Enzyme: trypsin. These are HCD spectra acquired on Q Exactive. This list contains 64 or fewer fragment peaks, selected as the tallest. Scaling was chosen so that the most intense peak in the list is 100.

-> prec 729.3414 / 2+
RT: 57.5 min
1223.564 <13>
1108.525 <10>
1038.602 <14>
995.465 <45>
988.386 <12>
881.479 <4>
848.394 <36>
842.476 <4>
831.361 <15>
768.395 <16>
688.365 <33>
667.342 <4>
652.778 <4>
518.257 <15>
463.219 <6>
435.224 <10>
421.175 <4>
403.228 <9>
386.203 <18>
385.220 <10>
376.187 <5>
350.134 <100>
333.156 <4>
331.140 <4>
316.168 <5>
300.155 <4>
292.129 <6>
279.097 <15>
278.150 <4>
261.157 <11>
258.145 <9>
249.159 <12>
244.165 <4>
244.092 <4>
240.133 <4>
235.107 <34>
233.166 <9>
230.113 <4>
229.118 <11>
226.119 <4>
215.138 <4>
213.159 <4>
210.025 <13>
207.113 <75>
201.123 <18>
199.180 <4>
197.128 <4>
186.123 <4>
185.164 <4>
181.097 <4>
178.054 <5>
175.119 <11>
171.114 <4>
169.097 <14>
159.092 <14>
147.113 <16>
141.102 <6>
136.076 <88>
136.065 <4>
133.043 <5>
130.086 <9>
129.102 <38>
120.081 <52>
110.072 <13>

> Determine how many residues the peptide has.
Residue count: 12.

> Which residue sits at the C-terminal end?
That is lysine (K).

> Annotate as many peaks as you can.
350.134: b3; 136.076: Y immonium; 207.113: a2; 120.081: F immonium; 995.465: y8; 129.102: y1-H2O; 848.394: y7; 235.107: b2; 688.365: y6; 201.123: int DL-CO; 386.203: y3-NH3; 147.113: y1; 279.097: int YD; 831.361: y7-NH3; 518.257: y4; 1223.564: y10; 229.118: int DL; 261.157: int LF; 435.224: a4; 385.220: y3-H2O; 258.145: y2-NH3; 130.086: y1-NH3; 403.228: y3; 233.166: int LF-CO; 463.219: b4; 376.187: int DLF; 133.043: C(cam) immonium; 244.092: int DQ; 171.114: int GL

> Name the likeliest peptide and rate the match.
{"AYDLFC[+57.0215]GLDQQK": "99%"}

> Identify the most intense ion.
m/z 350.134 represents b3, namely the first 3 residues (AYD), charge 1+.

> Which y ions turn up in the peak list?
y1, y3, y4, y6, y7, y8 and y10.

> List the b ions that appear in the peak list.
b2, b3 and b4.